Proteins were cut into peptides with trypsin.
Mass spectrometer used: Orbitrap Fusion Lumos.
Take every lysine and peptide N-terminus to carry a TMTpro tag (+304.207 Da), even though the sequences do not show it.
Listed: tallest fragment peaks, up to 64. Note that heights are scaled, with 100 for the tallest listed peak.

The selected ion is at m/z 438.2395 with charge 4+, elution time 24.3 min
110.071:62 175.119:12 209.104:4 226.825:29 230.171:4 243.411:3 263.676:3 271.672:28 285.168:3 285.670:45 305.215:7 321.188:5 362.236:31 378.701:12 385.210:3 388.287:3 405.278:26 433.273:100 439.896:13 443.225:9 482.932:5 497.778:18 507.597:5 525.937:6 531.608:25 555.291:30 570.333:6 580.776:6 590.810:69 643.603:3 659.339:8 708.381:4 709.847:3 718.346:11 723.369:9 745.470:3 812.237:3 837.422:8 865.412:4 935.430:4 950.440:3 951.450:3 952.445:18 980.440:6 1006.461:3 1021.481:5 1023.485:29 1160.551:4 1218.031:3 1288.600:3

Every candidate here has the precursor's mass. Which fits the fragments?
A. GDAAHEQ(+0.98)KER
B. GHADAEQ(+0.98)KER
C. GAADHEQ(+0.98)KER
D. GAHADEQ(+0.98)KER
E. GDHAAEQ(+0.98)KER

(D)
Per candidate, the matched b and y ions number 7 for A, 10 for B, 10 for C, 14 for D and 7 for E.

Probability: 0.95
Fragment assignments:
- b2, 433.273
- y7^2, 590.810
- H immonium, 110.071
- b3^2, 285.670
- b1, 362.236
- y6^2, 555.291
- a2, 405.278
- y5^2, 497.778
- y8^3, 439.896
- y1, 175.119
- b5^2, 378.701
- b6^2, 443.225
- y8^2, 659.339
- tag ion, 305.215
- b3, 570.333
- b8^3, 482.932
- b4^2, 321.188
- int(AH), 209.104